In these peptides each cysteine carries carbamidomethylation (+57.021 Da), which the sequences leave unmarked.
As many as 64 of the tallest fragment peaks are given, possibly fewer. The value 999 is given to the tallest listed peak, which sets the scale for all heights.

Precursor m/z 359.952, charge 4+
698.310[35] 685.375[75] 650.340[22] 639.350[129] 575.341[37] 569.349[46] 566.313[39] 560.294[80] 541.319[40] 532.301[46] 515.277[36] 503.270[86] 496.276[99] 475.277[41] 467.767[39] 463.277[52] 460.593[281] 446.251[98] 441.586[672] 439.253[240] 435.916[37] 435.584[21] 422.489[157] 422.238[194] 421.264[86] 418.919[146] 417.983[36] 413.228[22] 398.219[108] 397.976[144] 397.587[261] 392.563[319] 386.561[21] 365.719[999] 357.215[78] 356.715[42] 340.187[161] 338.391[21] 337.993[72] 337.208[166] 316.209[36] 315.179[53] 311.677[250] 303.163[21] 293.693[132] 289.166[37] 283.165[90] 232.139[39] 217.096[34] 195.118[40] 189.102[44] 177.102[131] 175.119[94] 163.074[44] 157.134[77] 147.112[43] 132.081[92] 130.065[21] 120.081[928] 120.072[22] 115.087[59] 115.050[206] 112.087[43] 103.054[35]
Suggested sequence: GGFR[Dimethyl]GGFGSGIR[Dimethyl]GR (0.85); other (0.15)
Formula: C63H101N23O16
Calculated mass: 1435.7797 Da
Intensity explained: 60%
Backbone bonds with an ion: 11 of 13
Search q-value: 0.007
Organism: Homo sapiens
Neutral mass: 1435.779 Da
Order not fixed by the main ion series: G10-R12
Ion assignments: {"365.719": "y(7)(2+)", "120.081": "imm. F", "441.586": "y(12)(3+)", "392.563": "y(11)(3+)", "460.593": "y(13)(3+)", "439.253": "y(8)(2+)", "115.050": "b(2)", "337.208": "y(6)(2+)", "293.693": "y(5)(2+)", "496.276": "y(10)(2+)", "446.251": "b(4)", "175.119": "y(1)", "503.270": "b(5)", "560.294": "b(6)", "569.349": "y(5)-17", "532.301": "a(6)", "112.087": "imm. R-17", "356.715": "y(7)-18(2+)", "475.277": "a(5)", "467.767": "y(9)(2+)", "232.139": "y(2)"}

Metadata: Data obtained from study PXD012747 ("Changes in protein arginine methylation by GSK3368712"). The sample comes from Homo sapiens. Proteolysis was carried out with trypsin. Fragmentation used: HCD.